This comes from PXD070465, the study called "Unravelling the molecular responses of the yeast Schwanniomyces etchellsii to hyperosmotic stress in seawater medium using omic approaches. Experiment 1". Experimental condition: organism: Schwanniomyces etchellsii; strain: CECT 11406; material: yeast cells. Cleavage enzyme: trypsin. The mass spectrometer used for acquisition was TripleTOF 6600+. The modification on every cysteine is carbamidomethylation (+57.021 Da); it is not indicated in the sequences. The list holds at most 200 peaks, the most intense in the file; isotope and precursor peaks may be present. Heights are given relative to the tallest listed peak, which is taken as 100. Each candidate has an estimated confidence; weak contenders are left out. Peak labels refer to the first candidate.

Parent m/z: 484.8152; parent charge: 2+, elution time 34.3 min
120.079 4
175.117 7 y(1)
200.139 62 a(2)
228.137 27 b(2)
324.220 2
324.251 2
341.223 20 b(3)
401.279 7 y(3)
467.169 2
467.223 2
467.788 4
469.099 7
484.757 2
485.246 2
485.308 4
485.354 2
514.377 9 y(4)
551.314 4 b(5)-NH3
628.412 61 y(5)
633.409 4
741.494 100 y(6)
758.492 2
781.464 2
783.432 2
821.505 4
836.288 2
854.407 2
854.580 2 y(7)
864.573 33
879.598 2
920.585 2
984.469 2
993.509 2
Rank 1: NLINLLLR
Assignment confidence: secure
PTMs: none
Formula: C44H81N13O11
Calculated monoisotopic mass: 967.6179 Da
Precursor error: -2.1 ppm
Intensity explained: 76%
Backbone bonds with an ion: 6 of 7
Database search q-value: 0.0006
Measured neutral mass: 967.616 Da